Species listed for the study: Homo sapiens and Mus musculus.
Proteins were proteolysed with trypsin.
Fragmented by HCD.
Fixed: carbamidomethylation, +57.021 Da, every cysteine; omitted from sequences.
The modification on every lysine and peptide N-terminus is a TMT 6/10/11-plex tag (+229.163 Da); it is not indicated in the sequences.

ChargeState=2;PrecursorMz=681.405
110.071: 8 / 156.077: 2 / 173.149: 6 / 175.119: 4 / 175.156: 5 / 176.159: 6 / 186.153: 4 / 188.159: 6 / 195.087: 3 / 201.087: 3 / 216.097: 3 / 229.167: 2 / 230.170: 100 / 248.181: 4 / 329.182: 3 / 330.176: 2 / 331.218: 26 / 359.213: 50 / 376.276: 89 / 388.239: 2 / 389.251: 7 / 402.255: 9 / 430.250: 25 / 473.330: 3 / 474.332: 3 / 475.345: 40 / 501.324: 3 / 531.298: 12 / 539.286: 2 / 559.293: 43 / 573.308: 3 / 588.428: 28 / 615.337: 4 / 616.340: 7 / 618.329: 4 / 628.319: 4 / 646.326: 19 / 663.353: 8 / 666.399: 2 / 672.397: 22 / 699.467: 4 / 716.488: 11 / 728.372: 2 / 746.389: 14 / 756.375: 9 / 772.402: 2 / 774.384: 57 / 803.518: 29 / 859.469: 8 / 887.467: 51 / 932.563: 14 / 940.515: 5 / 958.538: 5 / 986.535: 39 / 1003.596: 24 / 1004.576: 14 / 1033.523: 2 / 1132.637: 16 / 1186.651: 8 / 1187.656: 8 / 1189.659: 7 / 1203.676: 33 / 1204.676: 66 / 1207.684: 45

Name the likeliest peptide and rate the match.
EAESQLVK - high, 99%

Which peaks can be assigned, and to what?
201.087 int(AE); 216.097 int(SQ); 230.170 tag ion; 329.182 int(SQL); 331.218 a1; 359.213 b1; 376.276 y1; 402.255 a2; 430.250 b2; 475.345 y2; 531.298 a3; 559.293 b3; 588.428 y3; 618.329 a4; 628.319 b4-H2O; 646.326 b4; 672.397 p-H2O 2+; 699.467 y4-NH3; 716.488 y4; 746.389 a5; 756.375 b5-H2O; 774.384 b5; 803.518 y5; 859.469 a6; 887.467 b6; 932.563 y6; 958.538 a7; 986.535 b7; 1003.596 y7

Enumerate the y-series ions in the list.
y1, y2, y3, y4, y5, y6 and y7.

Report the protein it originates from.
DnaJ homolog subfamily C member 3 (Dnajc3, Q91YW3, Mus musculus), residues 143 to 150.

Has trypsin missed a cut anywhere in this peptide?
Zero.